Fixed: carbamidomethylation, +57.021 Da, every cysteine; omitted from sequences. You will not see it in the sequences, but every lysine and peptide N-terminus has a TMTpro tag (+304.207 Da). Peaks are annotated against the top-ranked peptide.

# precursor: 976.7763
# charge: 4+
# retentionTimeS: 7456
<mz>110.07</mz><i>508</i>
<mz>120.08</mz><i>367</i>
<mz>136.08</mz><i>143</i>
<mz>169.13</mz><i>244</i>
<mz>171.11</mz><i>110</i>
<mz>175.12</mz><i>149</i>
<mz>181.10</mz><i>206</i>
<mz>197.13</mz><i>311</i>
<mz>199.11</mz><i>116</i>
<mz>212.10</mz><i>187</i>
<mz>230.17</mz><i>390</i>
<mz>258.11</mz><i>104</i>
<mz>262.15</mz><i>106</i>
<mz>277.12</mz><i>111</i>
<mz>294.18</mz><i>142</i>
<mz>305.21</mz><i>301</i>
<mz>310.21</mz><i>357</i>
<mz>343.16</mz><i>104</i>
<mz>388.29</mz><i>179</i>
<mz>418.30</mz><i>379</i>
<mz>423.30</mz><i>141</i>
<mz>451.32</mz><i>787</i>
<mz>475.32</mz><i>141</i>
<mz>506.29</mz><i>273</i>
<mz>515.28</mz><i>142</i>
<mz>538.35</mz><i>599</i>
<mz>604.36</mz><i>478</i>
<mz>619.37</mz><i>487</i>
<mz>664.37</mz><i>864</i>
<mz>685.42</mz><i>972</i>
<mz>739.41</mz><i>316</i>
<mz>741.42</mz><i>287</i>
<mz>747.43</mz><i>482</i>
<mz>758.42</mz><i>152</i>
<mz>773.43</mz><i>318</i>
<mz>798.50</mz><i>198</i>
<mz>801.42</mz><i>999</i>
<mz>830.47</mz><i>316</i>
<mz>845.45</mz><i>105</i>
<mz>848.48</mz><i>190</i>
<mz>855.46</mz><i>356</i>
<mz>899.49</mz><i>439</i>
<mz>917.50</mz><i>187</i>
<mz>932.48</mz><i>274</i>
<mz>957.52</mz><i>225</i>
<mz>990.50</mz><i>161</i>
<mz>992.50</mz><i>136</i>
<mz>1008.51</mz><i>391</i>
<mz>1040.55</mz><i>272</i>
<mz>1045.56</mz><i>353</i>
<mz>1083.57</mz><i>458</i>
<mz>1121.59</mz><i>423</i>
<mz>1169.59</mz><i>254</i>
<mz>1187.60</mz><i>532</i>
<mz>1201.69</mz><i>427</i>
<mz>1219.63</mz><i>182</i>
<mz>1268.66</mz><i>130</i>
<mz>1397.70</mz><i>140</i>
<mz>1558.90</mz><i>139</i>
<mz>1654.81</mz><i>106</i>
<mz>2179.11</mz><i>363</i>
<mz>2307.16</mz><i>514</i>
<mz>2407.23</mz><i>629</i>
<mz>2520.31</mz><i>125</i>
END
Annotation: 451.32 is y1 +K, 538.35 is y2 +S, 685.42 is y3 +F, 798.50 is y4 +I, 1201.69 is y15(2+), 418.30 is b1 +L, 664.37 is b3 +MD, 801.42 is b4 +H, 957.52 is b6 +VG, 1187.60 is b8 +TE, 2179.11 is b14, 2307.16 is b15 +Q, 741.42 is y10-17(2+), 1040.55 is b7-18, 1169.59 is b8-18, 773.43 is a4, 343.16 is int DQV, 992.50 is int PSMKED, 110.07 is immonium H, 120.08 is immonium F, 305.21 is whole tag
Candidate peptides:
* LMDHVGTEPSMKEDQVIQLMNTIFSK 90%
Formula: C153[13C]21H286N36[15N]6O51S3 | Bond coverage: 12 of 25 | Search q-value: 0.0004 | Protein: Dolichyl-diphosphooligosaccharide--protein glycosyltransferase subunit 2 (Rpn2, Q9DBG6) | Organism: Mus musculus | Neutral mass: 3903.076 Da | Order taken from the database: M2-D3, V5-G6, T7-E8, P9-M11, K12-D14, V16-T22

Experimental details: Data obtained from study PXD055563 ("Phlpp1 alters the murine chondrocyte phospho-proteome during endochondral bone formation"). Species of origin: Mus musculus. Conditions of this sample: material: chondrocytes; extract: total protein (unenriched); fraction: 07. The enzyme used for digestion was trypsin. Mass spectrometer used: Orbitrap Fusion Lumos.